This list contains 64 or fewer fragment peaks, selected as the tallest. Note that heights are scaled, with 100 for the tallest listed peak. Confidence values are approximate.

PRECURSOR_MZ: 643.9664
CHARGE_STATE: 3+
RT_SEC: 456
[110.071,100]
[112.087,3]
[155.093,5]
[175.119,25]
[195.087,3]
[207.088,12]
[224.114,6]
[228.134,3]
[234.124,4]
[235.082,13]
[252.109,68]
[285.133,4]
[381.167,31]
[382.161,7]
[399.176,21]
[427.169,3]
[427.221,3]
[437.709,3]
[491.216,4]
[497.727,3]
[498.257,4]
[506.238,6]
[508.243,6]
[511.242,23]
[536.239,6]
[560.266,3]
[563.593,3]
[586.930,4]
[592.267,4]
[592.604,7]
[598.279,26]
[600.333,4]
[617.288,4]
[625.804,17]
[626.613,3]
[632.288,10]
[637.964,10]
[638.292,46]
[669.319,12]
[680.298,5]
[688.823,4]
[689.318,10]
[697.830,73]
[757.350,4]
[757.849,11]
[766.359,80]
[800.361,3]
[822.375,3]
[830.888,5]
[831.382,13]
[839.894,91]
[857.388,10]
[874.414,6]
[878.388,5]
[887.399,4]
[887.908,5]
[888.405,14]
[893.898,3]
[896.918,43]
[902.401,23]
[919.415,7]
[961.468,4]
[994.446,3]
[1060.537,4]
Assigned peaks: imm H = 110.071, imm R-NH3 = 112.087, y1+ = 175.119, int. HG = 195.087, a2+ = 224.114, b2-NH3+ = 235.082, b2+ = 252.109, int. FH = 285.133, b3-H2O+ = 381.167, b3+ = 399.176, y7++ = 437.709, y8-NH3++ = 497.727, y8++ = 506.238, a4+ = 508.243, y14+++ = 511.242, b4+ = 536.239, y15+++ = 560.266, y16+++ = 598.279, y11-NH3++ = 617.288, y11++ = 625.804, p-H2O+++ = 637.964, p-NH3+++ = 638.292, y12++ = 669.319, y13-H2O++ = 688.823, y13-NH3++ = 689.318, y13++ = 697.830, y14-H2O++ = 757.350, y14-NH3++ = 757.849, y14++ = 766.359, y6-NH3+ = 800.361, y15-H2O++ = 830.888, y15-NH3++ = 831.382, y15++ = 839.894, y7-NH3+ = 857.388, y7+ = 874.414, b16++ = 878.388, y16-H2O++ = 887.908, y16-NH3++ = 888.405, y16++ = 896.918, b9+ = 919.415, y8-NH3+ = 994.446
Candidate: HNFHGSPAAHGSMMHRR
Posterior probability: 0.99
PTMs: none | Mass error: +1.4 ppm | Backbone bonds with an ion: 9 of 16 | Source protein: Large ribosomal subunit protein uL3 (rplC, B2UMU0) | Protein's organism: Akkermansia muciniphila | Order taken from the database: P7-A9, G11-R16

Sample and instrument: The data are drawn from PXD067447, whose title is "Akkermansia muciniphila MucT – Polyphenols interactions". The material is from Akkermansia muciniphila ATCC BAA-835. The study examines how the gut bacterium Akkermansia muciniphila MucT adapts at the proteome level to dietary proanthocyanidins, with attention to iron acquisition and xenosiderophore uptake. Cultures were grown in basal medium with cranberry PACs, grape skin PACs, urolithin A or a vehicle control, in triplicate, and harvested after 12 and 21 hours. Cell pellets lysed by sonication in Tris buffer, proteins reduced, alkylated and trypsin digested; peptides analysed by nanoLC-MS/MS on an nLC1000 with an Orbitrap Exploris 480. Experimental condition: strain: MucT (ATCC BAA-835); material: cells; medium: basal medium; treatment: vehicle control; time: 21 h. The digestion used trypsin. Which instrument and fragmentation? Orbitrap Exploris 480 and HCD.